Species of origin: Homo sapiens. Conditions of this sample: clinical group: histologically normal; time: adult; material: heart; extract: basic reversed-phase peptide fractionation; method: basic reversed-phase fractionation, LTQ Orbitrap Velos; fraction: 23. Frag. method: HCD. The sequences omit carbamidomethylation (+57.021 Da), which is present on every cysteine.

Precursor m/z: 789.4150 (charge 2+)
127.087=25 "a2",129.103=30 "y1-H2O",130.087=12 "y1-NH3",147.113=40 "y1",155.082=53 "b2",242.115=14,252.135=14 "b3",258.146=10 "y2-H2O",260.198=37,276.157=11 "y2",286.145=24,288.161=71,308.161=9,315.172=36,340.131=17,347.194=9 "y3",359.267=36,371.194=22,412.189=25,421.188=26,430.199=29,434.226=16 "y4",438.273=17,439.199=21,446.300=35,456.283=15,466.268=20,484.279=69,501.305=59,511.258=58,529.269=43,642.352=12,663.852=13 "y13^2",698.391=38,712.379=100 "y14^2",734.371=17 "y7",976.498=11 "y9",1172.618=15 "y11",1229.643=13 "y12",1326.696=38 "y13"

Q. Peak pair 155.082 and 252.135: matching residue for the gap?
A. gap=97.053; residue=proline (P); residue mass=97.053

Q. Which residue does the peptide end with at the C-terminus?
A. K = lysine.

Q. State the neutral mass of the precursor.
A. The calculation (m/z − 1.00728) × 2 returns 1576.815 Da.

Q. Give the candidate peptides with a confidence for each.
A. PGPPGPVEISNVSAEK, very strong, 99%

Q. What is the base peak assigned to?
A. The peak at m/z 712.379 is assigned to y14^2, which represents the last 14 residues (PPGPVEISNVSAEK), charge 2+.

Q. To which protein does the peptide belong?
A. Titin (TTN, Q8WZ42), residues 21400 to 21415.

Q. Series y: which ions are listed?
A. y1, y2, y3, y4, y7, y9, y11, y12, y13 and y14.

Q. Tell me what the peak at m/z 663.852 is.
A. It is y13^2 at m/z 663.852: the last 13 residues (PGPVEISNVSAEK), charge 2+.